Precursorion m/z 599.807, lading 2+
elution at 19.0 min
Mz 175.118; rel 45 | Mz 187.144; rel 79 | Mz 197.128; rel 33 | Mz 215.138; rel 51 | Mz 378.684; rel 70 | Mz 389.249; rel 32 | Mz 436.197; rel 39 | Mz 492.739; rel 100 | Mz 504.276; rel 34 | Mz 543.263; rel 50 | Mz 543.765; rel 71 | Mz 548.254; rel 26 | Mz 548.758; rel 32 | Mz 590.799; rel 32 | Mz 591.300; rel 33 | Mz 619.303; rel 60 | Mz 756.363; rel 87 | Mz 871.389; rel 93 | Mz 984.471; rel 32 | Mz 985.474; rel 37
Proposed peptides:
1. LTLDHDDLTR | 99%
Order not fixed by the main ion series: L8-T9
Fragment ions: 175.118 y1, 187.144 a2, 197.128 b2-H2O, 215.138 b2, 378.684 y6++, 389.249 y3, 436.197 y7++, 492.739 y8++, 504.276 y4, 543.263 y9++, 590.799 parent-H2O++, 591.300 parent-H2O++ isotope, 619.303 y5, 756.363 y6, 871.389 y7, 984.471 y8, 985.474 y8 isotope

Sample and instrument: Sample from Escherichia coli. The digest was prepared with trypsin. Spectra from Orbitrap Astral.